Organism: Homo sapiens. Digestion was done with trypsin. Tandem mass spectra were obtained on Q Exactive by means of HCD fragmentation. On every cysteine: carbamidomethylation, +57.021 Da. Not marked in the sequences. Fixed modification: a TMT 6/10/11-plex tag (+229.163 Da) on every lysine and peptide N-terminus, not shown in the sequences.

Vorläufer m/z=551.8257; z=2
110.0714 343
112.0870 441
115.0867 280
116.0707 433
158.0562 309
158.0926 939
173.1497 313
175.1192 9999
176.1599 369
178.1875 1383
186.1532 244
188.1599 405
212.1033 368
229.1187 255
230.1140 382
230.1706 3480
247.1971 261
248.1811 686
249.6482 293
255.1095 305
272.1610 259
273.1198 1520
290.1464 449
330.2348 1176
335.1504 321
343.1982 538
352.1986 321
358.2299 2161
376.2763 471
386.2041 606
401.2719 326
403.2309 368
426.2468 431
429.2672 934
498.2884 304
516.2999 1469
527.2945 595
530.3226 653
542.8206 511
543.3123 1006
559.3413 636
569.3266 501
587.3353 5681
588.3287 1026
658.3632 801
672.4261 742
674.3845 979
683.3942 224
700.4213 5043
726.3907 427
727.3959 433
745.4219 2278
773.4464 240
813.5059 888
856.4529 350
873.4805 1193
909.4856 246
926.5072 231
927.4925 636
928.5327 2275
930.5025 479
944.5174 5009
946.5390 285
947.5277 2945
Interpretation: QASALIDR (confidence 99%)
Molecular formula: C44[13C]4H84N13[15N]O15
Monoisotopic mass: 1101.6345 Da
Mass error: +2.1 ppm
Bonds covered: 7 of 7
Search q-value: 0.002
Annotation:
ion	m/z
y1	175.12
y2	290.15
y3	403.23
y6	674.38
y7	745.42
b1	358.23
b2	429.27
b3	516.30
b4	587.34
b5	700.42
b6	813.51
b7	928.53
y1-NH3	158.09
y2-NH3	273.12
y3-NH3	386.20
b3-H2O	498.29
b4-H2O	569.33
b5-NH3	683.39
a1	330.23
a2	401.27
a4	559.34
a5	672.43
prec-H2O 2+	542.82
prec-NH3 2+	543.31
internal ASA-H2O	212.10
internal ID	229.12
internal ASA	230.11
internal SAL	272.16
internal ASAL	343.20
immonium R-NH3	112.09
whole tag	230.17